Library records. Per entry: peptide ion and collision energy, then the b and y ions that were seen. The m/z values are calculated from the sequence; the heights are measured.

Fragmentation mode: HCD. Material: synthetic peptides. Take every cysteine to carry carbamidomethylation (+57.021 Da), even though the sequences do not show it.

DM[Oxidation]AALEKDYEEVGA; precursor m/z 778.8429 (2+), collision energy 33
147.076 41 y2+
246.145 27 y3+
263.070 98 b2+
334.107 100 b3+
375.187 3 y4+
405.144 66 b4+
445.700 4 b8++
518.228 25 b5+
527.232 4 b9++
591.753 7 b10++
647.271 28 b6+
656.274 5 b11++
775.365 4 b7+
890.392 18 b8+
910.415 4 y8+
1039.458 4 y9+
1053.456 12 b9+
1152.542 4 y10+
1182.498 17 b10+
1223.579 2 y11+
1311.541 15 b11+

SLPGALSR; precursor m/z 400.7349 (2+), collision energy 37
175.119 14 y1+
201.123 4 b2+
262.151 6 y2+
300.677 18 y6++
375.235 6 y3+
426.235 1 b5+
446.272 18 y4+
503.294 100 y5+
600.346 48 y6+

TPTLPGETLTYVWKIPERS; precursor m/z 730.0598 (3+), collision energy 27
199.108 7 b2+
300.155 7 b3+
413.239 14 b4+
458.256 2 y7++
488.246 10 y4+
601.330 6 y5+
696.388 12 y11++
729.425 8 y6+
746.912 2 y12++
811.433 1 y13++
839.944 4 y14++
888.470 100 y15++
915.505 6 y7+
945.012 8 y16++
995.536 8 y17++
1014.573 2 y8+
1177.636 1 y9+

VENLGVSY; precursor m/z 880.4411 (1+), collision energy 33
182.081 3 y1+
229.118 43 b2+
269.113 22 y2+
343.161 100 b3+
368.182 2 y3+
456.245 11 b4+
513.267 33 b5+
538.287 3 y5+
612.335 10 b6+
699.367 2 b7+

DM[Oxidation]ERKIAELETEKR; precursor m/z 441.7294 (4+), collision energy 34
152.111 3 y2++
175.119 46 y1+
216.632 3 y3++
263.070 15 b2+
267.156 59 y4++
274.610 1 b4++
303.214 80 y2+
331.677 8 y5++
338.658 6 b5++
363.536 1 y9+++
388.219 46 y6++
392.112 5 b3+
395.200 11 b6++
430.718 7 b7++
432.257 53 y3+
452.740 21 y7++
458.268 18 y11+++
488.259 74 y8++
495.240 19 b8++
501.283 41 y12+++
533.304 100 y4+
544.801 10 y9++
548.213 5 b4+
550.294 5 y13+++
551.782 17 b9++
608.848 2 y10++
616.303 7 b10++
662.347 49 y5+
676.308 17 b5+
775.431 23 y6+
789.392 3 b6+
904.473 5 y7+
975.511 3 y8+
989.472 2 b8+

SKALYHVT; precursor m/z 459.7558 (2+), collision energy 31
110.071 100 imm. H
120.066 19 y1+
216.134 64 b2+
219.134 22 y2+
287.171 22 b3+
350.692 63 b6++
356.193 68 y3+
400.255 5 b4+
416.240 13 y7++
519.256 31 y4+
563.319 30 b5+
632.340 19 y5+
700.378 73 b6+
703.377 76 y6+

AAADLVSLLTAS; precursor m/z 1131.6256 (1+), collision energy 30
442.230 26 b5+
541.298 63 b6+
628.330 39 b7+
741.414 100 b8+
854.498 87 b9+
955.546 51 b10+
1026.583 21 b11+

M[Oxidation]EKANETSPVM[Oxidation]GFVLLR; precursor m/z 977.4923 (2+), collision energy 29
175.119 50 y1+
277.085 45 b2+
288.203 21 y2+
401.287 30 y3+
405.180 50 b3+
476.217 47 b4+
500.355 23 y4+
590.260 28 b5+
704.445 32 y6+
719.303 42 b6+
839.453 67 y15++
851.481 19 y7+
907.383 26 b8+
1047.602 100 y9+
1134.634 81 y10+
1235.682 83 y11+
1364.724 29 y12+
1478.767 51 y13+
1549.804 74 y14+

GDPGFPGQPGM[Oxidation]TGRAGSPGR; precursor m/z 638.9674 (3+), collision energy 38
175.119 14 y1+
270.108 7 b3+
327.130 29 b4+
329.193 7 y3+
379.207 7 y8++
429.731 7 y9++
473.247 7 y5+
474.198 32 b5+
544.284 11 y6+
580.285 54 y12++
644.315 4 y13++
672.826 29 y14++
721.352 100 y15++
794.886 4 y16++
823.397 11 y17++

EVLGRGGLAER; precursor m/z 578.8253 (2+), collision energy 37
175.119 100 y1+
229.118 31 b2+
304.162 3 y2+
375.199 3 y3+
379.717 4 y7++
408.228 3 y8++
464.770 9 y9++
514.304 28 y10++
545.304 7 y5+
555.325 8 b5+
602.326 46 y6+
669.368 4 b7+
782.452 9 b8+
853.489 15 b9+
982.532 27 b10+

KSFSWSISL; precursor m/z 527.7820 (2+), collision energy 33
132.102 46 y1+
216.134 2 b2+
219.134 100 y2+
332.218 1 y3+
363.203 4 b3+
450.235 5 b4+
462.235 3 b8++
636.314 10 b5+
723.346 30 b6+
836.430 21 b7+
923.462 7 b8+

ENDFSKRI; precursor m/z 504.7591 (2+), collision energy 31
244.093 12 b2+
288.203 27 y2+
325.703 24 y5++
359.120 12 b3+
383.216 21 y6++
416.298 30 y3+
439.212 80 b7++
440.238 15 y7++
503.330 100 y4+
650.398 70 y5+
765.425 80 y6+
879.468 11 y7+